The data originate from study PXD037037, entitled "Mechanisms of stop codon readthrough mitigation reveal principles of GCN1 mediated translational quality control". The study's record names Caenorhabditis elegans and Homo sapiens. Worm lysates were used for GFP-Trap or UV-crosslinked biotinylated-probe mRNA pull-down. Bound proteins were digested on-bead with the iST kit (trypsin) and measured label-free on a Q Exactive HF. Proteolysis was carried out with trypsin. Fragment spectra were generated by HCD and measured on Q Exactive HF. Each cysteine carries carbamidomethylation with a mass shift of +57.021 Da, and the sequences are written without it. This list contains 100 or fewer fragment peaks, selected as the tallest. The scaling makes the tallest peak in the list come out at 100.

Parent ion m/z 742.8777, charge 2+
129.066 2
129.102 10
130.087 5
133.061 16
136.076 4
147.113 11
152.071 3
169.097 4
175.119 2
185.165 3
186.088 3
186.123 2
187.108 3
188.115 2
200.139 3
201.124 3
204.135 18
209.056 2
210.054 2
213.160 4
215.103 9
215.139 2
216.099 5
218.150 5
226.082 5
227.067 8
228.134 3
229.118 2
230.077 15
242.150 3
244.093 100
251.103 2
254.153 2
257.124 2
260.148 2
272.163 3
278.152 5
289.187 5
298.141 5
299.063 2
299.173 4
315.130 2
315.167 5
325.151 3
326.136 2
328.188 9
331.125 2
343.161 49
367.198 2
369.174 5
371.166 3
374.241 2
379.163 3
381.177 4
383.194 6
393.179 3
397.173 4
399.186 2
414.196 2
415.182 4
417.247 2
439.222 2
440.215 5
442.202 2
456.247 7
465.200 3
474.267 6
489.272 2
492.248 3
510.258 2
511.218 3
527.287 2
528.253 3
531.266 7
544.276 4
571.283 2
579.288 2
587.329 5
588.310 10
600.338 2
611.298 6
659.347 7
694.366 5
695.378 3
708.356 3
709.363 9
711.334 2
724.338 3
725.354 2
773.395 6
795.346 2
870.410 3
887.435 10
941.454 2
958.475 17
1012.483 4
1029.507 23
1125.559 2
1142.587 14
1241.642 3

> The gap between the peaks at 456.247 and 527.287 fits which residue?
It works out to 71.040, which fits alanine (A) (residue mass 71.037).

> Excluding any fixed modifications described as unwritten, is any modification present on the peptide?
None.

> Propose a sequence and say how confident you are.
1. DQVLAANNANGQAAK (99%)

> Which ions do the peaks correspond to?
y1 = 147.113 | y2 = 218.150 | y3 = 289.187 | y4 = 417.247 | y5 = 474.267 | y6 = 588.310 | y7 = 659.347 | y8 = 773.395 | y9 = 887.435 | y10 = 958.475 | y11 = 1029.507 | y12 = 1142.587 | b2 = 244.093 | b3 = 343.161 | b4 = 456.247 | b5 = 527.287 | y1-H2O = 129.102 | y1-NH3 = 130.087 | y2-H2O = 200.139 | y2-NH3 = 201.124 | y3-NH3 = 272.163 | y6-NH3 = 571.283 | y9-NH3 = 870.410 | y11-NH3 = 1012.483 | y12-NH3 = 1125.559 | b2-H2O = 226.082 | b2-NH3 = 227.067 | b3-H2O = 325.151 | b3-NH3 = 326.136 | b4-NH3 = 439.222 | b5-NH3 = 510.258 | a2 = 216.099 | a3 = 315.167 | VL-CO internal = 185.165 | AN internal = 186.088 | VL internal = 213.160 | QV internal = 228.134 | AAN internal = 257.124 | AANN internal = 371.166